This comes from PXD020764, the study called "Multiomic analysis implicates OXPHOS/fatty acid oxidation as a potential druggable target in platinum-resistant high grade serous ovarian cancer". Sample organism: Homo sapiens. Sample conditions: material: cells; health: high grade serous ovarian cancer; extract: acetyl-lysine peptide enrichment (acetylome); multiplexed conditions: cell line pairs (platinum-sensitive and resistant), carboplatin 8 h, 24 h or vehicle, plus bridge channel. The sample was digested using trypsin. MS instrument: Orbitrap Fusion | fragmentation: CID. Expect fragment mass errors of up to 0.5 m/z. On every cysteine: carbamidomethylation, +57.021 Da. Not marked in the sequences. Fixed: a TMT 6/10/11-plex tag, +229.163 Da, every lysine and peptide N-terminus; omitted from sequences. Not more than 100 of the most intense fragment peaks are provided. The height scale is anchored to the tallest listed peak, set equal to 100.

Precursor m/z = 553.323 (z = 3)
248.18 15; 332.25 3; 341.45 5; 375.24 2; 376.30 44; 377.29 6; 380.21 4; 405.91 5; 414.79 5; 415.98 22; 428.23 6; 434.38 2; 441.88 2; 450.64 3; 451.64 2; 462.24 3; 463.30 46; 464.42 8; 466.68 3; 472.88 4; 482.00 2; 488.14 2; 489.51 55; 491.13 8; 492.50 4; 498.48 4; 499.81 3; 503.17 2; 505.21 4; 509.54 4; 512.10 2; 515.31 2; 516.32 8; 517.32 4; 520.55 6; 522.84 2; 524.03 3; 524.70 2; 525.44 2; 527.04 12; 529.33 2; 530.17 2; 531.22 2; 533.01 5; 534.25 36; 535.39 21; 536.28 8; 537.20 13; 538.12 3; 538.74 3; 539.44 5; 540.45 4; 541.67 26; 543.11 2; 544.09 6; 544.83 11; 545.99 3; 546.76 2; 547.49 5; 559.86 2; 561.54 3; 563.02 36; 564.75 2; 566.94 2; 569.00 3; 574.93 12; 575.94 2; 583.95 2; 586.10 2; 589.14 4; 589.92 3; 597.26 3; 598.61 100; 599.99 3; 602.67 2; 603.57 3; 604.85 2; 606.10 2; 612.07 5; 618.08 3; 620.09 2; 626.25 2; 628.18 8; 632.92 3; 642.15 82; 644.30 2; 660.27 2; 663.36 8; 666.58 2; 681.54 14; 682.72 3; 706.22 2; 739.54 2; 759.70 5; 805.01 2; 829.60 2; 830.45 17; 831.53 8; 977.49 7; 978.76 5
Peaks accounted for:
mz,ion
376.30,y(1)
463.30,y(2)
534.25,y(3)
681.54,y(4)
499.81,y(7)(2+)
660.27,b(3)
830.45,b(5)
415.98,b(5)(2+)
977.49,b(6)
489.51,b(6)(2+)
563.02,b(7)(2+)
598.61,b(8)(2+)
642.15,b(9)(2+)
516.32,y(3)-H2O
663.36,y(4)-H2O
464.42,y(2) iso1
682.72,y(4) iso1
831.53,b(5) iso1
Possible sequences:
  FPWVAFFASK (prob. 99%)
Modifications: only the fixed ones; Elemental formula: C79[13C]8H122N14[15N]2O16; Intensity explained: 59%; Bond coverage: 6 of 9; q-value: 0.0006; Organism: Homo sapiens; Precursor neutral mass: 1656.947 Da; Order not fixed by the main ion series: F1-W3, V4-A5